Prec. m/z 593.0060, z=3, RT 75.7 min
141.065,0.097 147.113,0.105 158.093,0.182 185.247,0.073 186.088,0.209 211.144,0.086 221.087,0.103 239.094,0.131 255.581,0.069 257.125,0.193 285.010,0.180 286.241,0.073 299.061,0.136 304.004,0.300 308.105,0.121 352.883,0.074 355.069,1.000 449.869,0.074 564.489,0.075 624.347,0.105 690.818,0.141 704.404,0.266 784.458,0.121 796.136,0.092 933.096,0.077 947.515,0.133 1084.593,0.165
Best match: NAALPIIHYPNEVVVK
Reliability: probable
Mods: none
Molecular formula: C83H133N21O22
Share of listed intensity explained: 30%
From protein: NAD(P)H oxidoreductase RTN4IP1, mitochondrial (rtn4ip1, Q7T3C7)
Residues: 48-63
Order taken from the database: N1-A2, P5-H8, P10-V15
Annotation: {"147.113": "y1 +K", "784.458": "y7", "947.515": "y8 +Y", "704.404": "y12²⁺", "186.088": "b2 +NA", "257.125": "b3 +A", "158.093": "a2", "624.347": "int. PIIHY"}

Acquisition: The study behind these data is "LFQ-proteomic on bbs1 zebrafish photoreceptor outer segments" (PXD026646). The sample was taken from Danio rerio. The sample: material: photoreceptor outer segments (retina); genotype: wild type sibling; time: adult, 5 months; extract: sucrose gradient enriched outer segments. Digestion was done with trypsin. The mass spectrometer used was Q Exactive HF, with HCD as the fragmentation method.